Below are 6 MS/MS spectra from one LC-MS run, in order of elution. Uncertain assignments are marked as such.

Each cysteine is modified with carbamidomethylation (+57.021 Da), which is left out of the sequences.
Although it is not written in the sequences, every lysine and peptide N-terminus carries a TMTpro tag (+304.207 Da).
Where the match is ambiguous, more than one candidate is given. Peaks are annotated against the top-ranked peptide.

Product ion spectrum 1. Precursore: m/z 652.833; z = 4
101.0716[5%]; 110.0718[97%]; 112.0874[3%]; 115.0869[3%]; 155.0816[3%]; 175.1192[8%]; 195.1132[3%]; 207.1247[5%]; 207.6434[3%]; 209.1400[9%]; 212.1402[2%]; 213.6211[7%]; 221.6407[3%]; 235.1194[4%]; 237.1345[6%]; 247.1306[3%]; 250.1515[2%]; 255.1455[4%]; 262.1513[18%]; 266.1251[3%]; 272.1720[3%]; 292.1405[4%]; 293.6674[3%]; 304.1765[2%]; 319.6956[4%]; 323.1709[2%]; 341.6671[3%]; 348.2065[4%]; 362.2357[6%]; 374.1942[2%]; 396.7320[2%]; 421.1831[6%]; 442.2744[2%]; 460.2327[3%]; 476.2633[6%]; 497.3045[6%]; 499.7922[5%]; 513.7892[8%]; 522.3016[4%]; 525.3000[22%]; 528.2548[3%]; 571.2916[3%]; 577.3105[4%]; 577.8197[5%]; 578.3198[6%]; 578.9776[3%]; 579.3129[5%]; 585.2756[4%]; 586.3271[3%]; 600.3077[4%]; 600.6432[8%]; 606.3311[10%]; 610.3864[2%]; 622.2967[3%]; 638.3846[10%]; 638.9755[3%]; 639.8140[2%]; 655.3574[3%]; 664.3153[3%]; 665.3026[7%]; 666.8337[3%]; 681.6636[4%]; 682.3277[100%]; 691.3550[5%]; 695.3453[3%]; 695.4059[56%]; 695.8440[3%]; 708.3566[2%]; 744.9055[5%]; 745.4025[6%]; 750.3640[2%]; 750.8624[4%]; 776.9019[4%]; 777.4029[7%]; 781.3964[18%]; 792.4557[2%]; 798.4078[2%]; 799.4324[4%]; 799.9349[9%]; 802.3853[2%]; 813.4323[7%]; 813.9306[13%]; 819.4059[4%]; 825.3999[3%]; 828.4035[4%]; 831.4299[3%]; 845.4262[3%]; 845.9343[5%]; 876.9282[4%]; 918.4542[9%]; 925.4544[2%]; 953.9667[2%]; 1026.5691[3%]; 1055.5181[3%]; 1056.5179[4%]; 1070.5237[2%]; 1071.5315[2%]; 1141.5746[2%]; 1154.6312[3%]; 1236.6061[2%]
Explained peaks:
* 682.33 = y6+
* 110.07 = H immonium
* 695.41 = b4+
* 525.30 = b2+
* 262.15 = y2+
* 781.40 = y7+
* 606.33 = b9++
* 638.38 = b3+
* 209.14 = int HV-CO
* 918.45 = y8+
* 513.79 = b7++
* 175.12 = y1+
* 665.30 = y6-NH3+
* 777.40 = b12++ isotope
* 578.32 = b8++ isotope
* 237.13 = int HV
* 362.24 = b1+
* 421.18 = int PGHE
* 497.30 = a2+
* 577.82 = b8++
* 845.93 = b13++ isotope
* 207.12 = int PH-CO
* 101.07 = Q immonium
* 235.12 = int PH
* 585.28 = y5+
* 1056.52 = y9+ isotope
* 776.90 = b12++
* 292.14 = int PGH
* 341.67 = y6++
* 845.43 = b13++
* 664.32 = y6-H2O+
* 528.25 = y4+
* 460.23 = int PPHQ
* 266.13 = int HQ
* 155.08 = int GP
* 1026.57 = b7+
* 195.11 = int PP
* 112.09 = R-NH3 immonium
* 1055.52 = y9+
* 1154.63 = b8+
* 792.46 = b5+
* 610.39 = a3+
* 374.19 = int HHV
Candidate sequences:
  GYLGPPHQGPPM[Oxidation]HHVPGHESR via the M+1 peak [high, 99%]
Protein's organism: Homo sapiens | Order not shown by the fragments: P6-H7, P10-M12, H18-E19

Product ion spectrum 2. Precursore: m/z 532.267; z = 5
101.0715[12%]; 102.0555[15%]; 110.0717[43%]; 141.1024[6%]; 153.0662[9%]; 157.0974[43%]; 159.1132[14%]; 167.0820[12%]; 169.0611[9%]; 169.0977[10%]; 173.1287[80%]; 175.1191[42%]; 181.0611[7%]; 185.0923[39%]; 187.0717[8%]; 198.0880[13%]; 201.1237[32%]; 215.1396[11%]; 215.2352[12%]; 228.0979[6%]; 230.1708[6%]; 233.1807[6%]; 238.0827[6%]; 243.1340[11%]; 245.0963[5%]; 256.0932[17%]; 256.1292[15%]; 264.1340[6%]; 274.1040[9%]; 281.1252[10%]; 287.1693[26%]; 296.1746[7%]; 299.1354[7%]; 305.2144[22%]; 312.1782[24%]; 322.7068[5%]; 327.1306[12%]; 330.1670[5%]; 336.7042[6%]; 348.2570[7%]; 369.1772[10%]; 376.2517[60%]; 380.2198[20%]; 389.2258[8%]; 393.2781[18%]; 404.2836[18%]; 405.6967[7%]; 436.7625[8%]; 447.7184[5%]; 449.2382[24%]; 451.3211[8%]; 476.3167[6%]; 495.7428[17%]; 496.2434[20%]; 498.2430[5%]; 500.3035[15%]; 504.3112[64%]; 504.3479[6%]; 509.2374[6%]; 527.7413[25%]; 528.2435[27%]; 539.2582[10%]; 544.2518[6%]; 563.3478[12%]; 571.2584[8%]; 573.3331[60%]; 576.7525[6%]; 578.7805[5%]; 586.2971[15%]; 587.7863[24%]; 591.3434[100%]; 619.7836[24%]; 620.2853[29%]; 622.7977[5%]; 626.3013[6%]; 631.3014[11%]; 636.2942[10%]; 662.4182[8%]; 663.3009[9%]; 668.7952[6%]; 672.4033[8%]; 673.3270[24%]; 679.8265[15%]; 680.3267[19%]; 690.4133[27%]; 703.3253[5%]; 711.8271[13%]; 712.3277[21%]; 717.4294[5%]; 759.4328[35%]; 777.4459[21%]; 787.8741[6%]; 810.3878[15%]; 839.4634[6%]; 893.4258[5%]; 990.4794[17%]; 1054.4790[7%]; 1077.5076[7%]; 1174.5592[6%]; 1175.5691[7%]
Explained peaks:
* 591.34 = b3+
* 173.13 = int SL-CO
* 504.31 = b2+
* 573.33 = b3-H2O+
* 376.25 = b1+
* 110.07 = H immonium
* 157.10 = int PS-CO
* 175.12 = y1+
* 185.09 = int PS
* 759.43 = b5-H2O+
* 201.12 = int SL
* 620.29 = y10++ isotope
* 690.41 = b4+
* 528.24 = y8++ isotope
* 527.74 = y8++
* 312.18 = y2+
* 619.78 = y10++
* 587.79 = y10-CH4SO++
* 673.33 = y5+
* 449.24 = y3+
* 305.21 = intact tag
* 777.45 = b5+
* 712.33 = y12++ isotope
* 496.24 = y8-CH4SO++ isotope
* 680.33 = y12-CH4SO++ isotope
* 495.74 = y8-CH4SO++
* 256.09 = int EGS-H2O
* 990.48 = y8-CH4SO+
* 586.30 = y4+
* 810.39 = y6+
* 679.83 = y12-CH4SO++
* 256.13 = int SAP
* 102.06 = E immonium
* 711.83 = y12++
* 101.07 = Q immonium
* 563.35 = a3+
* 167.08 = int PS-H2O
* 631.30 = y11-CH4SO++
* 243.13 = int LE
* 215.14 = int LE-CO
* 539.26 = y9-CH4SO++
* 369.18 = int PSPS
* 169.10 = int AP
* 274.10 = int EGS
* 169.06 = int EG-H2O
* 663.30 = y11++
* 662.42 = a4+
* 672.40 = b4-H2O+
* 187.07 = int EG
* 571.26 = y9++
* 1054.48 = y8+
* 348.26 = a1+
* 1077.51 = y9-CH4SO+
* 1175.57 = y10-CH4SO+ isotope
* 405.70 = y6++
* 141.10 = int AP-CO
* 476.32 = a2+
* 1174.56 = y10-CH4SO+
* 893.43 = y7-CH4SO+
* 330.17 = int SLE
* 245.10 = int PM[Oxidation]
Candidate sequences:
  AQSVSLEGSAPSPSPM[Oxidation]HSHHHR via the M+1 peak [high, 99%]
Protein's organism: Homo sapiens | Order not shown by the fragments: L6-A10, P15-M16

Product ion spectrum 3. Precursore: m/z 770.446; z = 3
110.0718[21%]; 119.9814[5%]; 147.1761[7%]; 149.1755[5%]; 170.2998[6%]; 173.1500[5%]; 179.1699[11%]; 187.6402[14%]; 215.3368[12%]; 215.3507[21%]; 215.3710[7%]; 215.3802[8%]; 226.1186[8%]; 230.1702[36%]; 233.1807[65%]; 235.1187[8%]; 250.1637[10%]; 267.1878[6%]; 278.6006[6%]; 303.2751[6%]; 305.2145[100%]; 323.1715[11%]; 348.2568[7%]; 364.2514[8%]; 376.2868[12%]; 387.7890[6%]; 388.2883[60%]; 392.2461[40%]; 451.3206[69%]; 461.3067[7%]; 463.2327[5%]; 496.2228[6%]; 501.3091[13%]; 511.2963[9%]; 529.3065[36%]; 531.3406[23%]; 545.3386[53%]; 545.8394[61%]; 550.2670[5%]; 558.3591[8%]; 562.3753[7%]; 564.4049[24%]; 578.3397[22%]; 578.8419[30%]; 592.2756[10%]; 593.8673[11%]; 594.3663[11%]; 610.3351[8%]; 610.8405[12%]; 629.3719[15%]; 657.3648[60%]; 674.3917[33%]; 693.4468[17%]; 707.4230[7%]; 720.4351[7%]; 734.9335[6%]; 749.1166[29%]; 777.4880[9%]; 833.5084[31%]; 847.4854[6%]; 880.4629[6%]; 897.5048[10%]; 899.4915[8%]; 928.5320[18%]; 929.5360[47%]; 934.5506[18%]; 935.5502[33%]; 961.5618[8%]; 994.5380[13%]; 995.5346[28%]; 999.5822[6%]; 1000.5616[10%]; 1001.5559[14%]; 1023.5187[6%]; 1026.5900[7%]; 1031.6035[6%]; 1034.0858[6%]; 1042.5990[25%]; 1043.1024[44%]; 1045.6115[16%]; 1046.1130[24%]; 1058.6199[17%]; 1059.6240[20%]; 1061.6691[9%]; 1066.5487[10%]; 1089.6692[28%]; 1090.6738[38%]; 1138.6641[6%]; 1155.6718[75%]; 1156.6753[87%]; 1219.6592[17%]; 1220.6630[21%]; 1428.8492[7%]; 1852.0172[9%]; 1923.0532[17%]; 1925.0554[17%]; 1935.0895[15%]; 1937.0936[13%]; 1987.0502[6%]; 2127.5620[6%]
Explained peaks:
* 305.21 = intact tag
* 1156.68 = y8-CH4SO+ isotope
* 1155.67 = y8-CH4SO+
* 451.32 = y1+
* 545.84 = b4++ isotope
* 657.36 = b3+
* 545.34 = b4++
* 392.25 = b1+
* 1090.67 = b4+ isotope
* 529.31 = b2+
* 833.51 = y5-CH4SO+
* 578.84 = y8-CH4SO++ isotope
* 1089.67 = b4+
* 564.40 = y2+
* 578.34 = y8-CH4SO++
* 110.07 = H immonium
* 1220.66 = y8+ isotope
* 1059.62 = y7-CH4SO+ isotope
* 1219.66 = y8+
* 1058.62 = y7-CH4SO+
* 693.45 = y3+
* 629.37 = a3+
* 501.31 = a2+
* 610.84 = y8++ isotope
* 323.17 = int PPQ
* 594.37 = b5++ isotope
* 593.87 = b5++
* 897.50 = y5+
* 511.30 = b2-H2O+
* 1061.67 = a4+
* 364.25 = a1+
* 610.34 = y8++
* 961.56 = y6-CH4SO+
* 734.93 = b8++
Candidate sequences:
  SHQKPPQGM[Oxidation]EIK via the M+1 peak [high, 98%]
Protein's organism: Homo sapiens | Order not shown by the fragments: P6-Q7

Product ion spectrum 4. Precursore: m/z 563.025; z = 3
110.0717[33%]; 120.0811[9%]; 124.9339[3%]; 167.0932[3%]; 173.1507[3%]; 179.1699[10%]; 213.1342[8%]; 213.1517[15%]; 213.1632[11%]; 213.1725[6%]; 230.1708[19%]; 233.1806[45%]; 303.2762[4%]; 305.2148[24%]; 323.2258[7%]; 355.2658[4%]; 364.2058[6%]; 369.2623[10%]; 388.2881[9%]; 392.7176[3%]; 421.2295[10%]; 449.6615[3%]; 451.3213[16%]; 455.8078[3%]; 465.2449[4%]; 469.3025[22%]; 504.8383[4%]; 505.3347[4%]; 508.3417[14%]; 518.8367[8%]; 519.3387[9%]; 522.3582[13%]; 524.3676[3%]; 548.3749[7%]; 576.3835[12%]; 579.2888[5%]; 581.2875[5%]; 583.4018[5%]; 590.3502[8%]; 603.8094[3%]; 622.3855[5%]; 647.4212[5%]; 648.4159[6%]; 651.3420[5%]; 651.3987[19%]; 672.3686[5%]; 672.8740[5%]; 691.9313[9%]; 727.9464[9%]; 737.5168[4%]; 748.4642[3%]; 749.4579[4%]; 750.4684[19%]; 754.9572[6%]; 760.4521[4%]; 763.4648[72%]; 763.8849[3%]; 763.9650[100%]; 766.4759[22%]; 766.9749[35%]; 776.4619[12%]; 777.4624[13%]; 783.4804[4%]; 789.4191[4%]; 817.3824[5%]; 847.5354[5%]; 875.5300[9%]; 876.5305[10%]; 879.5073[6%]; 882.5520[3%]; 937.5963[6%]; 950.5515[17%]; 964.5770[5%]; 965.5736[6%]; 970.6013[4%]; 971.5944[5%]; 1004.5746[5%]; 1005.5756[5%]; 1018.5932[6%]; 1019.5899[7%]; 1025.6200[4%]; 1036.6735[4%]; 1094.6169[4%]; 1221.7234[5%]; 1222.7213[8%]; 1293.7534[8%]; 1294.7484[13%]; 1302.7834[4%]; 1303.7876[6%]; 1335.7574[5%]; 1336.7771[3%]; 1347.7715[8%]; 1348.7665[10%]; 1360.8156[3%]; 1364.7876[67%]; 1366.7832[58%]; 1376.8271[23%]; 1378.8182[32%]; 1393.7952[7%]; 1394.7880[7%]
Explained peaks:
* 305.21 = intact tag
* 469.30 = b3++
* 651.40 = y3+
* 750.47 = y4+
* 950.55 = y6+
* 451.32 = y1+
* 508.34 = y2+
* 369.26 = b1++
* 519.34 = b4++ isotope
* 518.84 = b4++
* 937.60 = b3+
* 879.51 = y5+
* 737.52 = b1+
* 1036.67 = b4+
Candidate sequences:
  KAEVE[Methyl]GK [low, 40%]
  another sequence or form [low, 60%]

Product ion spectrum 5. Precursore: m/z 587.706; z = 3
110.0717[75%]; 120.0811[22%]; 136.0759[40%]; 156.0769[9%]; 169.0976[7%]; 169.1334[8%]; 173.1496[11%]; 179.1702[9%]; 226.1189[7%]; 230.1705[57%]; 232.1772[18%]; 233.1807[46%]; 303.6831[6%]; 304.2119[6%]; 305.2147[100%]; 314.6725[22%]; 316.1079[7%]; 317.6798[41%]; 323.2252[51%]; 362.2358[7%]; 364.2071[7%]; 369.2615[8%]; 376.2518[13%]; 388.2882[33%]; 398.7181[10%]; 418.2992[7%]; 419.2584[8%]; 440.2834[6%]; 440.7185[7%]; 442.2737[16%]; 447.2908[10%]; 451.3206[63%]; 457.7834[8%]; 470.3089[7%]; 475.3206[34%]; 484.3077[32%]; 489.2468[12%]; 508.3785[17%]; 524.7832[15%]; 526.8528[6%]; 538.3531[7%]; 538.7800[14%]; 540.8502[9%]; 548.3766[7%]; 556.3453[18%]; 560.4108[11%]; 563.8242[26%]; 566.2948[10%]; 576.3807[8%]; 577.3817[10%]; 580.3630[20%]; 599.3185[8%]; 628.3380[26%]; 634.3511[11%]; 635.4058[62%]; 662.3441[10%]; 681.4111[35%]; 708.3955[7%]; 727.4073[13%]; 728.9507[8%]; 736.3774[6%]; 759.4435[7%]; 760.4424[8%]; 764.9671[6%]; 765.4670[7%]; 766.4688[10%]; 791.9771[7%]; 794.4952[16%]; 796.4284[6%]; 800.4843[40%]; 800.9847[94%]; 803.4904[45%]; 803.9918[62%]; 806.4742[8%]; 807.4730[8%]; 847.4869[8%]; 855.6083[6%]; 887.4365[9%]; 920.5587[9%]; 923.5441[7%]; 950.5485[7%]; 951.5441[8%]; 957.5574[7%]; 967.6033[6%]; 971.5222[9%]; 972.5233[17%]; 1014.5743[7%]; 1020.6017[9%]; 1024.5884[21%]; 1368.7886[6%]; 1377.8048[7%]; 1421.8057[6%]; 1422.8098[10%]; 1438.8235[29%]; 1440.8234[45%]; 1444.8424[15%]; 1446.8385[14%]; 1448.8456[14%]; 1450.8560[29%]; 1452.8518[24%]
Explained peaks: none
Candidate sequences: not identified

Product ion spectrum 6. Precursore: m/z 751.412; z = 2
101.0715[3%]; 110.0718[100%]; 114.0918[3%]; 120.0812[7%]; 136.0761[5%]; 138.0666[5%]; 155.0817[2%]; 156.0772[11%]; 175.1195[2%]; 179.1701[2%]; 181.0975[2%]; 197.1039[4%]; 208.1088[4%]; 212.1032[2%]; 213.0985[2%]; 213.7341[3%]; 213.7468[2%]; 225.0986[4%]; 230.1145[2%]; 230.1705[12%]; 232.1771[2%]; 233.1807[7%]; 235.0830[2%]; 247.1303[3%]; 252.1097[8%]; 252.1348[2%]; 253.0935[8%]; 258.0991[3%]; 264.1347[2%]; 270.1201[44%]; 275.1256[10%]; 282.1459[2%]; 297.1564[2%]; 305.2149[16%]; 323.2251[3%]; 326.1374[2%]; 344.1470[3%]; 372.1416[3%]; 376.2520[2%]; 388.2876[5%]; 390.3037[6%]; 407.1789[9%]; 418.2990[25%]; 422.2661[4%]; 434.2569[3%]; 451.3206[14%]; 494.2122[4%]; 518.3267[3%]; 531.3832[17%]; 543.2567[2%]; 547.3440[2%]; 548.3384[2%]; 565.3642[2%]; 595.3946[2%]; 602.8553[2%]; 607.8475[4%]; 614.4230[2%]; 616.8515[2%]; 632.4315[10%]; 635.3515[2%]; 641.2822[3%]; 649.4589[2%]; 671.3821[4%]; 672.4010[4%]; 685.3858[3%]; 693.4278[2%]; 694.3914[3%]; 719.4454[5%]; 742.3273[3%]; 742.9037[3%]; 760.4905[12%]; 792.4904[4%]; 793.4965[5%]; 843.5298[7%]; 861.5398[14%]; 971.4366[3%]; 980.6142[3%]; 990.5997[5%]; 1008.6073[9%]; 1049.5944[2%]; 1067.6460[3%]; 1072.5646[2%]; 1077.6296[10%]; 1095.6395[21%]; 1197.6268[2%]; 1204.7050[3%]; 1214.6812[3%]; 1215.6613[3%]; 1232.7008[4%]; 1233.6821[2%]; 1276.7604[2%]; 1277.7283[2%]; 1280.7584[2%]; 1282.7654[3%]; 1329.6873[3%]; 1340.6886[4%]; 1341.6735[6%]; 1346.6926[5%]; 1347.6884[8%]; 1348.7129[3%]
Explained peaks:
* 110.07 = H immonium
* 270.12 = y2+
* 418.30 = b1+
* 1095.64 = b7+
* 531.38 = b2+
* 305.21 = intact tag
* 861.54 = b5+
* 760.49 = b4+
* 632.43 = b3+
* 1077.63 = b7-H2O+
* 275.13 = int HH
* 1008.61 = b6+
* 407.18 = y3+
* 253.09 = y2-NH3+
* 252.11 = y2-H2O+
* 120.08 = F immonium
* 843.53 = b5-H2O+
* 390.30 = a1+
* 990.60 = b6-H2O+
* 607.85 = b8-H2O++
* 197.10 = int SH-CO
* 1232.70 = b8+
* 225.10 = int SH
* 494.21 = y4+
* 1204.71 = a8+
* 1214.68 = b8-H2O+
* 247.13 = int HH-CO
* 685.39 = b9++
* 641.28 = y5+
* 971.44 = y8+
* 101.07 = Q immonium
* 980.61 = a6+
* 742.33 = y6+
* 1215.66 = b8-NH3+
* 1067.65 = a7+
* 212.10 = int TQ-H2O
* 616.85 = b8++
* 230.11 = int TQ
* 614.42 = b3-H2O+
Candidate sequences:
  LITQTFSHHN [high, 99%]
Protein's organism: Homo sapiens | Termini: one end was not made by the enzyme | Order not shown by the fragments: none

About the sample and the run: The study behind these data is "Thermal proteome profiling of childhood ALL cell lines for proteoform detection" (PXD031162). The analysed material came from Homo sapiens. Sample conditions: material: cells; health: childhood B cell precursor acute lymphoblastic leukemia; extract: soluble protein after heat treatment; fraction: 55. Proteolysis was carried out with trypsin. The instrument was Q Exactive HF, and the fragmentation method was HCD.